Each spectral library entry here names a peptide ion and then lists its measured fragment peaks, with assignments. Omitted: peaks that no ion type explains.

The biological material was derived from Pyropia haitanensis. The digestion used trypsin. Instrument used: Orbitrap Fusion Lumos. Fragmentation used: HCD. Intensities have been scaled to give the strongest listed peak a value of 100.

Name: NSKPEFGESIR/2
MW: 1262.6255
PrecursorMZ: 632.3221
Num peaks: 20
120.0807 2 Imm-F
174.0885 4 a2
175.1178 4 y1
202.0819 3 b2
216.1338 9 int SK
312.1671 4 b3-18
313.1549 5 b3-17
330.1740 3 b3
375.2413 3 y3
467.7373 3 y8^2
531.7862 6 y9^2
561.3080 5 y5
623.8182 3 precursor-17^2
703.3377 4 b6
708.3775 8 y6
819.3948 2 y7-18
837.4031 5 y7
889.4093 4 b8
934.4677 100 y8
1062.5519 5 y9
Certainty: very high, 99%

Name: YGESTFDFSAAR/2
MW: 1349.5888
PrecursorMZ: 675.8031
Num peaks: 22
120.0805 9 Imm-F
136.0753 91 Imm-Y
175.1181 23 y1
187.0703 12 int GE
193.0972 16 a2
217.0846 6 int ES
221.0919 62 b2
229.1302 6 y2-17
246.1570 7 y2
274.1043 12 int GES
317.1940 7 y3
322.1456 7 a3
350.1367 27 b3
404.2280 27 y4
437.1632 6 b4
551.2953 65 y5
666.3267 70 y6
813.3949 89 y7
914.4399 72 y8
1001.4732 100 y9
1130.5209 27 y10
1187.5341 66 y11
Certainty: very high, 99%

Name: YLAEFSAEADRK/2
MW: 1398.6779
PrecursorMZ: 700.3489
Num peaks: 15
129.1013 18 y1-18
136.0741 67 Imm-Y
147.1112 29 y1
249.1584 92 a2
277.1538 65 b2
303.2173 14 y2
348.1868 27 b3
462.2314 16 y8^2
618.3206 14 y5
689.3615 29 y6
776.3853 56 y7
923.4511 74 y8
1052.4993 38 y9
1106.5089 12 y10-17
1123.5269 100 y10
Certainty: very high, 99%

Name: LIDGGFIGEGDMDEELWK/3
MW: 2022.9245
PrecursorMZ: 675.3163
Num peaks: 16
159.0939 23 Imm-W
199.1805 56 a2
227.1737 15 b2
333.1927 57 y2
374.1178 14 int DEE
377.1481 42 int DGGF
446.2831 28 y3
558.2930 25 y4-17
575.3228 53 y4
603.3107 41 b6
704.3651 34 y5
819.3846 100 y6
950.4310 51 y7
1065.4517 29 y8
1122.4738 60 y9
1308.5455 38 y11
Certainty: very high, 99%

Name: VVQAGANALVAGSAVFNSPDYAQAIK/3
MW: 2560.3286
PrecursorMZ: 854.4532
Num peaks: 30
171.1494 31 a2
199.1437 19 b2
200.1026 10 int QA
228.1354 10 int VQ
262.1174 10 int FN
299.1750 15 int VQA
327.2023 30 b3
331.2357 12 y3
398.2410 15 b4
453.2477 20 y8^2
459.2941 15 y4
526.3036 23 b6
530.3304 20 y5
646.2838 19 int PDYAQA
693.3874 32 y6
711.3829 42 b8
807.4380 12 b9-17
808.4207 20 y7
824.4634 43 b9
905.4783 100 y8
923.5192 27 b10
974.5121 12 y9-18
992.5099 42 y9
1089.5281 23 y10-17
1106.5577 61 y10
1236.5981 21 y11-17
1253.6248 78 y11
1352.6836 26 y12
1567.7615 13 y15
1638.8248 9 y16
Certainty: very high, 98%